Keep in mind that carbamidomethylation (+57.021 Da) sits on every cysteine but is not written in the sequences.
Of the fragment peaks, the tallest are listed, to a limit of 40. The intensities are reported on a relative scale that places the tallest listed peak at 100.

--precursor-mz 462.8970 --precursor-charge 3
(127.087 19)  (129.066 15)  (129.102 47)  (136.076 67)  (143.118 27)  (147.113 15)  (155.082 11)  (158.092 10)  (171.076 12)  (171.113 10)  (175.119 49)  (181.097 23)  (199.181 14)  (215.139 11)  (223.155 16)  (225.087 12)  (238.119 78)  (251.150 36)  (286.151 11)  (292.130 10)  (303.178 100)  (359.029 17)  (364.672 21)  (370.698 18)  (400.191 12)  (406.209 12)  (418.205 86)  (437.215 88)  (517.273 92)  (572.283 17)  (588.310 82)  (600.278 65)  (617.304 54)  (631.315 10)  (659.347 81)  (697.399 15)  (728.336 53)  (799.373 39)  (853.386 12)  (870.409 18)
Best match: HLGEYQAAVDGAR - 99%
Calculated mass: 1385.6688 Da
Intensity explained: 74%
Cleavages seen: 9 of 12
Source protein: Clathrin heavy chain 1 (CLTC, Q00610)
Location: 1233-1245
Species: Homo sapiens
Measured neutral mass: 1385.669 Da
Cleavage: one end was not made by the enzyme
Residues whose order the peaks leave open: H1-L2, G3-E4, G11-A12
Marked peaks:
(127.087 19) [?]  (129.066 15) [internal GA]  (129.102 47) [?]  (136.076 67) [immonium Y]  (143.118 27) [internal LG-CO]  (147.113 15) [?]  (155.082 11) [?]  (158.092 10) [y1-NH3]  (171.076 12) [?]  (171.113 10) [internal LG]  (175.119 49) [y1]  (181.097 23) [?]  (199.181 14) [?]  (215.139 11) [?]  (223.155 16) [a2]  (225.087 12) [?]  (238.119 78) [?]  (251.150 36) [b2]  (286.151 11) [y3-NH3]  (292.130 10) [internal YQ]  (303.178 100) [y3]  (359.029 17) [?]  (364.672 21) [b6^2]  (370.698 18) [?]  (400.191 12) [b7^2]  (406.209 12) [?]  (418.205 86) [y4]  (437.215 88) [b4]  (517.273 92) [y5]  (572.283 17) [a5]  (588.310 82) [y6]  (600.278 65) [b5]  (617.304 54) [?]  (631.315 10) [?]  (659.347 81) [y7]  (697.399 15) [?]  (728.336 53) [b6]  (799.373 39) [b7]  (853.386 12) [b8-NH3]  (870.409 18) [b8]

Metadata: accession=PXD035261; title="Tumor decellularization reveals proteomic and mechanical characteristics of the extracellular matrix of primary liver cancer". The analysed material came from Homo sapiens. Peptides were produced with trypsin as the protease. Spectra were recorded on Orbitrap Fusion Lumos using HCD fragmentation.